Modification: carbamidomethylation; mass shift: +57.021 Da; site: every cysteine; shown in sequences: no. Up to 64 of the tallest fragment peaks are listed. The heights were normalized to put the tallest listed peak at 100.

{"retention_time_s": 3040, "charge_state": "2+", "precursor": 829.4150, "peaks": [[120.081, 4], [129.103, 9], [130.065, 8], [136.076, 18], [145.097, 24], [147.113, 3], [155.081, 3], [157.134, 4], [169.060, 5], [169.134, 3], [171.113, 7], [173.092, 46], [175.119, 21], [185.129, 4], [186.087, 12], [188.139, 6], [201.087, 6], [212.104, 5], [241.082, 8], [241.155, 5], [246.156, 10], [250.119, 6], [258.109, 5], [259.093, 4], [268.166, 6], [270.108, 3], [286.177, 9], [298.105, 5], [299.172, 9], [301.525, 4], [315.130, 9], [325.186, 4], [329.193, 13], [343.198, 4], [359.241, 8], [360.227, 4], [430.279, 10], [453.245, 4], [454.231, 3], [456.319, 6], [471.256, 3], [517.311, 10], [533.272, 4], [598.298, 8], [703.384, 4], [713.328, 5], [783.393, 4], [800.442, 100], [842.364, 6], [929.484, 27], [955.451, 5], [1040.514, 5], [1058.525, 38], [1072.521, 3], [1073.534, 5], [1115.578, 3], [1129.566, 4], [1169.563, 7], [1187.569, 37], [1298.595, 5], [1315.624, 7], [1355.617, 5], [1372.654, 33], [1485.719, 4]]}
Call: TALGQEEEPWSALAR
Posterior probability: 0.99
Not ruled out: none found
PTMs: none; Formula: C72H112N20O25; Calculated monoisotopic mass: 1656.8107 Da; Precursor mass error: +2.8 ppm; Order not shown by the fragments: T1-A2
Identified fragments: 175.119 y1; 246.156 y2; 359.241 y3; 430.279 y4; 517.311 y5; 703.384 y6; 800.442 y7; 929.484 y8; 1058.525 y9; 1187.569 y10; 1315.624 y11; 1372.654 y12; 173.092 b2; 286.177 b3; 343.198 b4; 471.256 b5; 1040.514 y9-H2O; 1169.563 y10-H2O; 1298.595 y11-NH3; 1355.617 y12-NH3; 155.081 b2-H2O; 268.166 b3-H2O; 325.186 b4-H2O; 453.245 b5-H2O; 454.231 b5-NH3; 145.097 a2; 157.134 internal AL-CO; 171.113 internal LG; 185.129 internal AL; 186.087 internal GQ; 241.082 internal EE-H2O; 258.109 internal QE; 259.093 internal EE; 299.172 internal LGQ; 315.130 internal GQE

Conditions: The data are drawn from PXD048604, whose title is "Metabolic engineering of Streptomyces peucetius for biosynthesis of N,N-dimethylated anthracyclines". Sample source (organism): Streptomyces peucetius subsp. caesius. Digestion enzyme: trypsin. Recorded with HCD fragmentation (instrument: Q Exactive HF).